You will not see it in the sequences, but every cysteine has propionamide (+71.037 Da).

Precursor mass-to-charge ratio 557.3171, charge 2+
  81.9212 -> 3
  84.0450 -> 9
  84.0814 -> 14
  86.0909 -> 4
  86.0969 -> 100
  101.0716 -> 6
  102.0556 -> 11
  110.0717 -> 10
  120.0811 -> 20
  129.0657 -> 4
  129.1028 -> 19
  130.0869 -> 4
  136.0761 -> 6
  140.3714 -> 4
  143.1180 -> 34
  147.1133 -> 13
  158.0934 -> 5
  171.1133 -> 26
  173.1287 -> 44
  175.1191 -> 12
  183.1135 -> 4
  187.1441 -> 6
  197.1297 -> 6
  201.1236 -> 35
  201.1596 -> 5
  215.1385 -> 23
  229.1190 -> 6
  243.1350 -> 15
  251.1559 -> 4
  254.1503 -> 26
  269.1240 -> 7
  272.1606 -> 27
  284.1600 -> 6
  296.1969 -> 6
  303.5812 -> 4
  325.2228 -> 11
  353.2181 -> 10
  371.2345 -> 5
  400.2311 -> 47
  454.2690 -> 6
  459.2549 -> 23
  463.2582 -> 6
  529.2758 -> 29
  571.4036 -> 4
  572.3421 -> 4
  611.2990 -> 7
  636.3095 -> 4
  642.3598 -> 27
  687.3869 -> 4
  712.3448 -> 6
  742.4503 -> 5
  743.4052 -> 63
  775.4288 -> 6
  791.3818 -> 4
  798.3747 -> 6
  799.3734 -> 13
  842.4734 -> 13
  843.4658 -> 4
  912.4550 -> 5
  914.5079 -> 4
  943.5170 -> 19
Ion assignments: 175.1191 y(1)+; 400.2311 y(4)+; 529.2758 y(5)+; 642.3598 y(6)+; 743.4052 y(7)+; 842.4734 y(8)+; 943.5170 y(9)+; 171.1133 b(2)+; 272.1606 b(3)+; 158.0934 y(1)-NH3+; 463.2582 y(9)-H2O++; 254.1503 b(3)-H2O+; 353.2181 b(4)-H2O+; 454.2690 b(5)-H2O+; 143.1180 a(2)+; 101.0716 int AG-CO; 129.0657 int AG; 173.1287 int TV-CO; 183.1135 int TV-H2O; 187.1441 int TL-CO; 197.1297 int TL-H2O; 201.1236 int TV; 215.1385 int TL; 243.1350 int LE; 84.0450 E-H2O immonium; 86.0969 L/I immonium; 102.0556 E immonium
Top hit: VATVTLEPAGR
Posterior probability: 0.99
Modifications: none | Formula: C48H84N14O16 | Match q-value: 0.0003 | Source protein: Acyl-CoA thioesterase 6 (LOC512541, E1BBG0) | Protein positions: 2-12 | Residues the ladder does not order: V1-A2, P8-G10

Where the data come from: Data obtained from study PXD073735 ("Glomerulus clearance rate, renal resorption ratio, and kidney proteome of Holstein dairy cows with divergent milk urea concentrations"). This sample is of Bos taurus origin. Experimental condition: strain: German Holstein; material: kidney cortex and medulla; medium: total mixed ration, 15% crude protein. Protein digestion was performed with trypsin. Tandem mass spectra were obtained on Q Exactive HF.